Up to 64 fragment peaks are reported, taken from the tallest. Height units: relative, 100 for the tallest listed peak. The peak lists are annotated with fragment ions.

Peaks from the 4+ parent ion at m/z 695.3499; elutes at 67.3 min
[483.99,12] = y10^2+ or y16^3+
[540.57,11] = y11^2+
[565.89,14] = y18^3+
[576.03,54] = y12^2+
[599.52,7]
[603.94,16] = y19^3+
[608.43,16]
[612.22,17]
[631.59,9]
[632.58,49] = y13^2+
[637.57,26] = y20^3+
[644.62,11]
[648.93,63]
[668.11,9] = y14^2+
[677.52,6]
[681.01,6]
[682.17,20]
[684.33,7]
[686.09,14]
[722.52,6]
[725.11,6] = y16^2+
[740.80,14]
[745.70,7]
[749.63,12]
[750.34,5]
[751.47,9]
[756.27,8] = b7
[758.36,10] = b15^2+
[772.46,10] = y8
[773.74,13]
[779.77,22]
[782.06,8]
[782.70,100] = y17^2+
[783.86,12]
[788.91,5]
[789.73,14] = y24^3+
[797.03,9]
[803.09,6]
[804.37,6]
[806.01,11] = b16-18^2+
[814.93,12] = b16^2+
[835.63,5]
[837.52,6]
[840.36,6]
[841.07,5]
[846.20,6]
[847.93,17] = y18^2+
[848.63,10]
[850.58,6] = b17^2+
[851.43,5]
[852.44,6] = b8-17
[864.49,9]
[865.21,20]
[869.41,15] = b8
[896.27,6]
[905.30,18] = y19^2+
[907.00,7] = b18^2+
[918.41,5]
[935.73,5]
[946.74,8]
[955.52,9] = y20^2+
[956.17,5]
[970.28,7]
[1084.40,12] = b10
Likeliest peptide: ELGLNNDITNMN[+0.9840]GGAIALGHPLAASGTR (fairly confident, 90%)
Cleavages seen: 13 of 27; Order taken from the database: E1-L4, N5-D7, G19-H20, P21-R28

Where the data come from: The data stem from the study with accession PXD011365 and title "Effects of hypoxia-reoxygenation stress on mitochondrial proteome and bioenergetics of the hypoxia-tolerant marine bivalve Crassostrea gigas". Sample source (organism): Magallana gigas. Conditions of this sample: material: gill mitochondria. Peptides were generated by digestion with trypsin. Method used for fragmentation: CID. Low-resolution MS/MS; allow 0.5 m/z on fragment masses.